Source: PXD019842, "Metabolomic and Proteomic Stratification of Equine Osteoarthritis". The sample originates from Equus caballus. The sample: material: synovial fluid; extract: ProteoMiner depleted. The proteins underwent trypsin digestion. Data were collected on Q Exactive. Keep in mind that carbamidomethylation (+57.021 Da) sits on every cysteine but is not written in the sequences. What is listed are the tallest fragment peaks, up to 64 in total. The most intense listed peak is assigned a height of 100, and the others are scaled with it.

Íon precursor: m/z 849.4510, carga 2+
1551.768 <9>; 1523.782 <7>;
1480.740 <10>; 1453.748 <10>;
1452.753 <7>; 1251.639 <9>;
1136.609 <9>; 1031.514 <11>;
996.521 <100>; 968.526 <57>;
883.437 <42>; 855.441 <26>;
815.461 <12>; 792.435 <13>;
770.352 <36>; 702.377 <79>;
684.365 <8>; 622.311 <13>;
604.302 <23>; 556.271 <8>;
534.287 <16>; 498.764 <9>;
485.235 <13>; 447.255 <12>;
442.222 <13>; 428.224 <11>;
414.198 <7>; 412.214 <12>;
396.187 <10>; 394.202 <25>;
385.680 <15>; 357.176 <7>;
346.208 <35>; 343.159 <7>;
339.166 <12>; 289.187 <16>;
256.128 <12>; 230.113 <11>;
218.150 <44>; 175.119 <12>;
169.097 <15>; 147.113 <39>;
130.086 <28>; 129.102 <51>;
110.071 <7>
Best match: DGRGAAQNIIPASTGAAK, very high
PTMs: none | Precursor mass error: +1.1 ppm | Explained intensity: 78% | Neutral mass: 1696.887 Da
Assignments: y(1)-H2O (129.102) | y(1)-NH3 (130.086) | y(1) (147.113) | int PA (169.097) | y(2) (218.150) | int TGA (230.113) | int PAS (256.128) | y(3) (289.187) | y(4) (346.208) | int PAST (357.176) | int PASTG (414.198) | b(9) 2+ (442.222) | y(5) (447.255) | int PASTGA (485.235) | b(10) 2+ (498.764) | y(6) (534.287) | y(8)-H2O (684.365) | y(8) (702.377) | b(8) (770.352) | y(9) (815.461) | a(9) (855.441) | b(9) (883.437) | a(10) (968.526) | b(10) (996.521) | b(13) (1251.639) | a(16) (1452.753) | a(16) M+1 (1453.748) | b(16) (1480.740)